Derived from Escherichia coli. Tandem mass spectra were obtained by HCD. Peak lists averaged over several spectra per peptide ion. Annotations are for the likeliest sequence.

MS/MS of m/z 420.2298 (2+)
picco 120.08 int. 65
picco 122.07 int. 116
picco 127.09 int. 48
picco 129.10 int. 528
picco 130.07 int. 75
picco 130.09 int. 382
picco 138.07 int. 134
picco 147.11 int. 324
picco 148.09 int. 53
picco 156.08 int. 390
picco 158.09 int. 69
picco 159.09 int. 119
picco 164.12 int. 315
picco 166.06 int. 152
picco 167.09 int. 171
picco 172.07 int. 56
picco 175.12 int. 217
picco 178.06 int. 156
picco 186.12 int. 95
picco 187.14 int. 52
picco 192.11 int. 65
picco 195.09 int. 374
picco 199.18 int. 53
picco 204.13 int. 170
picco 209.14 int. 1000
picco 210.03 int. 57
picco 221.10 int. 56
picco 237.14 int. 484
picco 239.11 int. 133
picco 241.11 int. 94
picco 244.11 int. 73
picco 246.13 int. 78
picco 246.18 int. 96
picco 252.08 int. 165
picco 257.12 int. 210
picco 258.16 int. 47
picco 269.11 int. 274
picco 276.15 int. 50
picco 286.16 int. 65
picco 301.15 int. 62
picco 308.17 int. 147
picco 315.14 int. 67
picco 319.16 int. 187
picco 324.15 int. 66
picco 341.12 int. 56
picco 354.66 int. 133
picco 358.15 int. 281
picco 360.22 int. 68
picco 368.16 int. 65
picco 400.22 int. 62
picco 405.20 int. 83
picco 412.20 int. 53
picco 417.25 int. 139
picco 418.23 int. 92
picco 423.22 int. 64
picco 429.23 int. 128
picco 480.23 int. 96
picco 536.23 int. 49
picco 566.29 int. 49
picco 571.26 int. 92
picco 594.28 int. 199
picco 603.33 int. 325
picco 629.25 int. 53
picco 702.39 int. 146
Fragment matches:
| m/z | ion |
|---|---|
| 147.11 | y1 +K |
| 246.18 | y2 +V |
| 360.22 | y3 +N |
| 417.25 | y4 +G |
| 603.33 | y5 +W |
| 702.39 | y6 +V |
| 237.14 | b2 +HV |
| 423.22 | b3 +W |
| 480.23 | b4 +G |
| 594.28 | b5 +N |
| 129.10 | y1-H2O |
| 130.09 | y1-NH3 |
| 400.22 | y4-NH3 |
| 405.20 | b3-H2O |
| 209.14 | a2 |
| 566.29 | a5 |
| 358.15 | int(WGN) |
| 159.09 | W immonium |
Match: HVWGNVK [secure]
Mods: none; Molecular formula: C39H58N12O9; Bonds covered: 6 of 6; Stretches of unproven order: none